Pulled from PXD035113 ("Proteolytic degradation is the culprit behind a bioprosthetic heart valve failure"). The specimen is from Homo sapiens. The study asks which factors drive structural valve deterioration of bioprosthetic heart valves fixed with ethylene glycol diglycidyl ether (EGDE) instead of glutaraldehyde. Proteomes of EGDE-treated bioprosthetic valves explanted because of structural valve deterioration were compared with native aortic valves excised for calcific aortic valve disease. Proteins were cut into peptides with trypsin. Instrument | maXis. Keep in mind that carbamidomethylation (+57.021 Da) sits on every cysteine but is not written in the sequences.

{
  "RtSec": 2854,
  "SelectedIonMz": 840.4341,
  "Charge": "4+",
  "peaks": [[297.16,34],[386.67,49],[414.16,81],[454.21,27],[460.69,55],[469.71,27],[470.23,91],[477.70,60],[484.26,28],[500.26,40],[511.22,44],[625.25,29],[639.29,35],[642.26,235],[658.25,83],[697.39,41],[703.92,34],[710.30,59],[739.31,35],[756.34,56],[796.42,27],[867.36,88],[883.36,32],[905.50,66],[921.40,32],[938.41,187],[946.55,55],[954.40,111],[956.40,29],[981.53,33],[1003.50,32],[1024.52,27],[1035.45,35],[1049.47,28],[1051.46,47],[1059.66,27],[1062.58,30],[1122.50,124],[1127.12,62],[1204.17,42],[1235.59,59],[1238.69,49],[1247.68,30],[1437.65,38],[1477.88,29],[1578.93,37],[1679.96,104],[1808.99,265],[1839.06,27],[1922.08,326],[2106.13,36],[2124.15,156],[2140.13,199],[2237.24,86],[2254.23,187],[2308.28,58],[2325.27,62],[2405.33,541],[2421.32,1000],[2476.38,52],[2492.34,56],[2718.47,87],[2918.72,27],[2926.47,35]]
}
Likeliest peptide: NPSDPM(ox)PQAPALW(ox)IETTAYALLHLLLHEGK (prob. 0.45); else NPSDPMP(ox)QAPALW(ox)IETTAYALLHLLLHEGK (prob. 0.40)
The fragments leave the site open.
Peak identities, taking the likeliest candidate:
  470.23 y4
  946.55 y8
  703.92 y12 2+
  1477.88 y13
  1578.93 y14
  1679.96 y15
  1808.99 y16
  1922.08 y17
  2124.15 y18
  1062.58 y18 2+
  2237.24 y19
  2308.28 y20
  2405.33 y21
  2476.38 y22
  1238.69 y22 2+
  414.16 b4
  511.22 b5
  658.25 b6
  883.36 b8
  954.40 b9
  1051.46 b10
  1122.50 b11
  1235.59 b12
  1437.65 b13
  2106.13 y18-H2O
  297.16 internal-PQA
  484.26 internal-PALW(ox)